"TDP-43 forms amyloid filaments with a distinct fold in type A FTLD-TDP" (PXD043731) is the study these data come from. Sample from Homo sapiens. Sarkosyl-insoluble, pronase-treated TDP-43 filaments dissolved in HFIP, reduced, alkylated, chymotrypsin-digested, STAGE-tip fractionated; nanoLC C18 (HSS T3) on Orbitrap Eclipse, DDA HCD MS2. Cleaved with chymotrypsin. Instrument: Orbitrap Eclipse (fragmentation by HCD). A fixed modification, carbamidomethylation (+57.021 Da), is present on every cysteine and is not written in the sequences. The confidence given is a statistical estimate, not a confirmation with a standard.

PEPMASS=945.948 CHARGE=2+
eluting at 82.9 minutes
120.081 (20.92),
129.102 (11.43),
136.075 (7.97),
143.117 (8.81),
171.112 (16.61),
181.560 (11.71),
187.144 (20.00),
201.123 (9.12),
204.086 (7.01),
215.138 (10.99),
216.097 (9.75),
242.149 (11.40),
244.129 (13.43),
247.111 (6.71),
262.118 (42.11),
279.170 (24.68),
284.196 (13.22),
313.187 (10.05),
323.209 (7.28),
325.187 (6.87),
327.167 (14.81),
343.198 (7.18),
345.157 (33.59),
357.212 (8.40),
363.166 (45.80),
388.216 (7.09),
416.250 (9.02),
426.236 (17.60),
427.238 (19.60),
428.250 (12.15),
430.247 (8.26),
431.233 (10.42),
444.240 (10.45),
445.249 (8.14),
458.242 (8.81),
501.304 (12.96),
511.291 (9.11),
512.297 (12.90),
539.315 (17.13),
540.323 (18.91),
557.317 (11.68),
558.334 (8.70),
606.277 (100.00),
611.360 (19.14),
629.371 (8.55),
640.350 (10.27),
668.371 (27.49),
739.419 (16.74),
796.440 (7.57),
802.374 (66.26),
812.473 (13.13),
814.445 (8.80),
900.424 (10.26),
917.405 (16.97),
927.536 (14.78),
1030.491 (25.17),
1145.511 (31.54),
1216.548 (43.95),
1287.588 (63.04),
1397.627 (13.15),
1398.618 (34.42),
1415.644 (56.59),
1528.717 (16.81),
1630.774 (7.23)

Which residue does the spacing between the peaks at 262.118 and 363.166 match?
The gap equals 101.048 and corresponds to threonine (T), which has a residue mass of 101.048.

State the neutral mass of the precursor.
From (m/z − 1.00728) × 2 we get 1889.881 Da.

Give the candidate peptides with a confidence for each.
  FNTIQAADIDTRSEFY - 99%

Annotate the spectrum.
802.374 = y_6; 917.405 = y_7; 1030.491 = y_8; 1145.511 = y_9; 1216.548 = y_10; 1287.588 = y_11; 1415.644 = y_12; 1528.717 = y_13; 262.118 = b_2; 363.166 = b_3; 1397.627 = y_12-H2O; 1398.618 = y_12-NH3; 345.157 = b_3-H2O; 458.242 = b_4-H2O; 187.144 = int(TI-CO); 215.138 = int(TI); 216.097 = int(NT); 242.149 = int(IQ); 313.187 = int(IQA); 325.187 = int(TIQ-H2O); 343.198 = int(TIQ); 120.081 = imm. F; 136.075 = imm. Y